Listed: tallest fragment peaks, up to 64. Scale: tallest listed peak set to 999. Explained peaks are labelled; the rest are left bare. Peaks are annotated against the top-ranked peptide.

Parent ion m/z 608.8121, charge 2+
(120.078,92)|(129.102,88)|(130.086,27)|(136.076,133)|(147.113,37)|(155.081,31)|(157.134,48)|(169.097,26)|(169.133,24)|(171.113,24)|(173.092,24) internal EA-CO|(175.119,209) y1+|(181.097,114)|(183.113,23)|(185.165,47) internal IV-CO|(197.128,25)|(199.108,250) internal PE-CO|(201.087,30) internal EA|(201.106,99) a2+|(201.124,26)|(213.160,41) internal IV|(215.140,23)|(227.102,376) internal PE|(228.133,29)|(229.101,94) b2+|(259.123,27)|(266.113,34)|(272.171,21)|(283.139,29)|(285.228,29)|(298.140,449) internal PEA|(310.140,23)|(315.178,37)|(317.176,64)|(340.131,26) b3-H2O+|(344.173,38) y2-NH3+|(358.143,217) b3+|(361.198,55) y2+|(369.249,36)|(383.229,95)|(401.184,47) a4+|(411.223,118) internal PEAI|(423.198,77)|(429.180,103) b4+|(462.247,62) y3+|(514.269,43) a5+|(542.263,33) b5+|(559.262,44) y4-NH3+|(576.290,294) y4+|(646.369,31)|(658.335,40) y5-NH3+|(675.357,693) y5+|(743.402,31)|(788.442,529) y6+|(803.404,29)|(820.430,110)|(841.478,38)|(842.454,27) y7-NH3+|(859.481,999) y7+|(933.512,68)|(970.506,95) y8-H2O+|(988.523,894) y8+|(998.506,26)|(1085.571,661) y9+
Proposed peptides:
- MPEAIVNTWR: 99%
Chemical formula: C54H85N15O15S; Theoretical neutral mass: 1215.6070 Da; Mass error: +2.2 ppm; Share of listed intensity explained: 81%; Bond coverage: 9 of 9; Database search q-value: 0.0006; From protein: Protein translocase subunit SecY (secY, A0A564ZGE6); Neutral mass: 1215.610 Da; Order not shown by the fragments: none

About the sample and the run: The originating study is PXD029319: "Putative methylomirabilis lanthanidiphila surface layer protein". Source species: Candidatus Methylomirabilis lanthanidiphila. Protease for the digest: trypsin. Instrument: Q Exactive.